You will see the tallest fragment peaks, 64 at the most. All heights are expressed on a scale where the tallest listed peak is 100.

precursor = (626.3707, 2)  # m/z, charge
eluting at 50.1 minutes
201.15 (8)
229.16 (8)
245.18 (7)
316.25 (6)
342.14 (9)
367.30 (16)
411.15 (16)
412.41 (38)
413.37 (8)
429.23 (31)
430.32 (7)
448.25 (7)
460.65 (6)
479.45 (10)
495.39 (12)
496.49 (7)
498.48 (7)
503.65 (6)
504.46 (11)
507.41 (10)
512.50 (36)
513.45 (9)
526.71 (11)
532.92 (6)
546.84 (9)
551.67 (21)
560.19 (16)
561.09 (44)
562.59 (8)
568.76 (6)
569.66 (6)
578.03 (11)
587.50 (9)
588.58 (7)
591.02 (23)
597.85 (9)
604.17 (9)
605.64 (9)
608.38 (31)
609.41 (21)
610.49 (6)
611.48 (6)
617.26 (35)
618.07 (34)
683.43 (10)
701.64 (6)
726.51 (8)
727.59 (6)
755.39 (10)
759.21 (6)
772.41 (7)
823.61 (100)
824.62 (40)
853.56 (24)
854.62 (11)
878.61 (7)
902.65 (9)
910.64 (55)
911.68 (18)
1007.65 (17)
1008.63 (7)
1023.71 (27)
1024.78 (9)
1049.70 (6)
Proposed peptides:
1. IDISPPRVELL (confident)
Formula: C57H98N14O17 | Calculated monoisotopic mass: 1250.7234 Da | Precursor error: +2.7 ppm | Bond coverage: 6 of 10 | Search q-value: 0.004 | Protein match: Flagellar motor switch phosphatase FliY (fliY, P24073) | Protein positions: 161-171 | Species: Bacillus subtilis | Observed mass: 1250.727 Da | Order not fixed by the main ion series: I1-D2, P6-V8
Labelled peaks: 201.15 a2; 229.16 b2; 245.18 y2; 412.41 y7(2+); 429.23 b4; 430.32 b4 isotope; 498.48 a5; 504.46 b9(2+); 512.50 y9(2+); 561.09 b10(2+) or y10-H2O(2+); 617.26 precursor-H2O(2+); 726.51 y6; 823.61 y7; 824.62 y7 isotope; 878.61 b8; 910.64 y8; 911.68 y8 isotope; 1007.65 b9; 1008.63 b9 isotope; 1023.71 y9; 1024.78 y9 isotope

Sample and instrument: The sample under study is from Bacillus subtilis subsp. subtilis str. 168. Recorded for this sample: strain: 168 trp+; material: cells (intracellular proteins); extract: Lys-C digest; method: LTQ Orbitrap Elite, CID. Ion dissociation was performed by CID. The fragment scans are low resolution (about ±0.5 m/z).